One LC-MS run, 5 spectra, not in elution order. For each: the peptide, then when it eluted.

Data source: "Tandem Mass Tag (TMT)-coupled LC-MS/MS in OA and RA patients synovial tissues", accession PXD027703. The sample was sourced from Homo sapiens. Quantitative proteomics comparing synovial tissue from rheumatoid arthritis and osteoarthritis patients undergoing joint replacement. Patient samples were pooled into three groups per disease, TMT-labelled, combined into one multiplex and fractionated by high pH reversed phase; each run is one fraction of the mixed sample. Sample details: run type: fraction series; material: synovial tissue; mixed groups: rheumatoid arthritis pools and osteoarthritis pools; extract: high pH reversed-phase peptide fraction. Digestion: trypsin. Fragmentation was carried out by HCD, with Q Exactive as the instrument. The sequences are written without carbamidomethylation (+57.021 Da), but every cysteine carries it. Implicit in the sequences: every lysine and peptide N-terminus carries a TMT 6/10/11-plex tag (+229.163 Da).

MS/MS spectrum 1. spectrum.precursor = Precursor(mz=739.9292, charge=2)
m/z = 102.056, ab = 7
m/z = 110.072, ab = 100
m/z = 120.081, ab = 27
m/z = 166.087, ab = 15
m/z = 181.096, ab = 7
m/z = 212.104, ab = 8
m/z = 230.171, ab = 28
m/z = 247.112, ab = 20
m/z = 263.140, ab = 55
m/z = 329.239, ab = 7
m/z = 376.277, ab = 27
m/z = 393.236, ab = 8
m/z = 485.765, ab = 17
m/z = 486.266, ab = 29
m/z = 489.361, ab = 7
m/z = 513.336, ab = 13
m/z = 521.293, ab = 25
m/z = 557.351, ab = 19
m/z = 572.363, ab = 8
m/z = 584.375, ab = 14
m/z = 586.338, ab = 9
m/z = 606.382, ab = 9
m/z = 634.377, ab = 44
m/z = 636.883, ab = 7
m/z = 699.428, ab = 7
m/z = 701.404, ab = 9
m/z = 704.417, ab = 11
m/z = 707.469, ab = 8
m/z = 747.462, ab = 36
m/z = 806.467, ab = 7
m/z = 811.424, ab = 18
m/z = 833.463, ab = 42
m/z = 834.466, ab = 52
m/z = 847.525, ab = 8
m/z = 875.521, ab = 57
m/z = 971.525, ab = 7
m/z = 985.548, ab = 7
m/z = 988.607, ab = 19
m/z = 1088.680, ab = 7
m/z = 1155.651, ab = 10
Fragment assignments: y1 = 166.09, y2 = 263.14, b1 = 393.24, b2 = 521.29, b3 = 634.38, b4 = 747.46, b5 = 875.52, b6 = 988.61, a3 = 606.38, a5 = 847.53, E immonium = 102.06, F immonium = 120.08, intact tag = 230.17
Candidate: YQLLQLVEPF (firm)
Recorded at 56.3 min

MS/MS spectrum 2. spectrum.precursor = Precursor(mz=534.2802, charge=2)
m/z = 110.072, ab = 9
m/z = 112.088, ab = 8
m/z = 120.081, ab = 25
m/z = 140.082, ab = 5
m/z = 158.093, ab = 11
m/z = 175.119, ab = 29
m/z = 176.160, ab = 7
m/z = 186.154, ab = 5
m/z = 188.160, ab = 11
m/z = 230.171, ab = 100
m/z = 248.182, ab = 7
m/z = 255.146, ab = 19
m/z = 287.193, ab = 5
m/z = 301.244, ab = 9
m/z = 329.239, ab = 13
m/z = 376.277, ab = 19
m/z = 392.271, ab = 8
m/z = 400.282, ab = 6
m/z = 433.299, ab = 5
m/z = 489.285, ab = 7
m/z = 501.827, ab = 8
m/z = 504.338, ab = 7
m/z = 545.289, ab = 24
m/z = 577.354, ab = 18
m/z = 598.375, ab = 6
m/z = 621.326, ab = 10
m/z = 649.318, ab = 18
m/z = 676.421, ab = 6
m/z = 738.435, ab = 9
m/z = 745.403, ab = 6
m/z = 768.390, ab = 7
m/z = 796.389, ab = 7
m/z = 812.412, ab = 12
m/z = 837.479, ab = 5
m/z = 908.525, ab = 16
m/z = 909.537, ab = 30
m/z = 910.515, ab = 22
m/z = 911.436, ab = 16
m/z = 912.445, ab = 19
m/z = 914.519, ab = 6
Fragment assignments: y1 = 175.12, b3 = 489.29, b4 = 649.32, b5 = 796.39, y1-NH3 = 158.09, y2-NH3 = 255.15, a4 = 621.33, a5 = 768.39, R-NH3 immonium = 112.09, F immonium = 120.08, intact tag = 230.17
Candidate: ATSCFPR (good)
Recorded at 19.0 min

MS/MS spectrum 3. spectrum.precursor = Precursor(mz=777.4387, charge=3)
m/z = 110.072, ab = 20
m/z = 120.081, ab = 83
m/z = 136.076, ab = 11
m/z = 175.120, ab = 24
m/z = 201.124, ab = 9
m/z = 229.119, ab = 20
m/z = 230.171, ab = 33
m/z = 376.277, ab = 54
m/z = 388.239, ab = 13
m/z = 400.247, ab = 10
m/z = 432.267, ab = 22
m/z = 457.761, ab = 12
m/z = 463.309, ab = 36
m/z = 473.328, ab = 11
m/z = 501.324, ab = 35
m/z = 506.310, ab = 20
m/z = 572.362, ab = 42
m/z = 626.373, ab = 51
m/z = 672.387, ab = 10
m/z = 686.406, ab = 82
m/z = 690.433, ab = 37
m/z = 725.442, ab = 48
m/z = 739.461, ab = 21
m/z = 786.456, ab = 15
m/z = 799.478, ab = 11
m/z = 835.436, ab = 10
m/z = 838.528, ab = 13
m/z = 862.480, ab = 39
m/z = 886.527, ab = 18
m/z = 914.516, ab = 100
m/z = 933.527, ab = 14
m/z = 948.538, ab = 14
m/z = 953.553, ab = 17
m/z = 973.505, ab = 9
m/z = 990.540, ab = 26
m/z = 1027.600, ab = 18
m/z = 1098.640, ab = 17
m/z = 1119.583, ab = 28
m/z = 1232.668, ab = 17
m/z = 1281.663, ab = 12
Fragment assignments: y1 = 175.12, y4 = 506.31, y6 = 690.43, y8 = 862.48, y9 = 990.54, y10 = 1119.58, y11 = 1232.67, b2 = 388.24, b3 = 501.32, b4 = 572.36, b5 = 686.41, b7 = 914.52, b8 = 1027.60, b9 = 1098.64, y9-NH3 = 973.51, a3 = 473.33, a7 = 886.53, int. ID-CO = 201.12, int. ID = 229.12, F immonium = 120.08, intact tag = 230.17
Candidate: SALANIDLALEQGDALALFR (firm)
Recorded at 56.2 min

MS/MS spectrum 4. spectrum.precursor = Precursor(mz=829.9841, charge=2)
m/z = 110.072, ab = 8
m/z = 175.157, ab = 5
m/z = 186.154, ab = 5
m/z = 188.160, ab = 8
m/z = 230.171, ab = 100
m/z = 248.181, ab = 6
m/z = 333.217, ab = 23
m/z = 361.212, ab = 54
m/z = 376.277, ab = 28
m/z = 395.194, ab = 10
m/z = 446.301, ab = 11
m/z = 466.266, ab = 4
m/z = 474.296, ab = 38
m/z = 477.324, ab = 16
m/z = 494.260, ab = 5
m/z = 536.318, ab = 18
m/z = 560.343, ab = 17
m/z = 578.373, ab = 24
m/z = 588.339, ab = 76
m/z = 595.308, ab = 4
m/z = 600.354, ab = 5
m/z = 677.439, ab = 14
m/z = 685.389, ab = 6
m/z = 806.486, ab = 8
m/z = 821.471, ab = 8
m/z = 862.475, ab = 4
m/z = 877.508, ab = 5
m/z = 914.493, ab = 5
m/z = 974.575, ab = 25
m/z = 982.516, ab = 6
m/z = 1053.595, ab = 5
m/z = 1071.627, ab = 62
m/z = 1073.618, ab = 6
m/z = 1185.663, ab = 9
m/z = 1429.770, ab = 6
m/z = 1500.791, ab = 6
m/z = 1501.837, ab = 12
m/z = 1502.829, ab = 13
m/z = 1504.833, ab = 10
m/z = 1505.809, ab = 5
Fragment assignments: y1 = 376.28, y2 = 477.32, y3 = 578.37, y4 = 677.44, y5 = 806.49, y7 = 974.58, y8 = 1071.63, y8^2 = 536.32, y9 = 1185.66, b1 = 361.21, b2 = 474.30, b3 = 588.34, b4 = 685.39, b7 = 982.52, a1 = 333.22, a2 = 446.30, a3 = 560.34, precursor-NH3^2 = 821.47, int. PPAE = 395.19, int. PPAEV = 494.26, int. PPAEVT = 595.31, intact tag = 230.17
Candidate: MLNPPAEVTTK (firm)
Recorded at 30.2 min

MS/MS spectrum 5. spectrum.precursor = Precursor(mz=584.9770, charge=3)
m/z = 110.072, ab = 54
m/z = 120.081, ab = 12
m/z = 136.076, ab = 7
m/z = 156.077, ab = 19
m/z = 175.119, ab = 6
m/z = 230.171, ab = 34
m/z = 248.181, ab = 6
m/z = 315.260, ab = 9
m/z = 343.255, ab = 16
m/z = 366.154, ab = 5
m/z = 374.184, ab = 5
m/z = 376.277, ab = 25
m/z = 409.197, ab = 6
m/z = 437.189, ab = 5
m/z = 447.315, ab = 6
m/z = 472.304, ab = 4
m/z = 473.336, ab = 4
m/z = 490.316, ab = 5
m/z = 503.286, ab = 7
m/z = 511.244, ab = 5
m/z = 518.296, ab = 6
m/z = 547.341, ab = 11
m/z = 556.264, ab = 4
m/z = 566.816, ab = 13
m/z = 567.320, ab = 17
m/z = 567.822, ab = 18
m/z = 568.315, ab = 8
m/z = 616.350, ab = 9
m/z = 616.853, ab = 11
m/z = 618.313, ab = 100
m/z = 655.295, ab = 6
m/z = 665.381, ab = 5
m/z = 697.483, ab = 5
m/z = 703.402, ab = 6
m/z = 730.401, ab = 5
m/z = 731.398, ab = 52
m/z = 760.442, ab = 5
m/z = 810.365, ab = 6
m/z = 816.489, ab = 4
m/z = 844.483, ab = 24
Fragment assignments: y1 = 156.08, y3 = 374.18, y4 = 511.24, y7 = 810.37, b1 = 343.26, b2 = 503.29, b3 = 618.31, b4 = 731.40, b5 = 844.48, a1 = 315.26, a4 = 703.40, a5 = 816.49, int. NNH = 366.15, int. ANNH = 437.19, H immonium = 110.07, F immonium = 120.08, intact tag = 230.17
Candidate: ICDLLVANNHFAH (firm)
Recorded at 40.6 min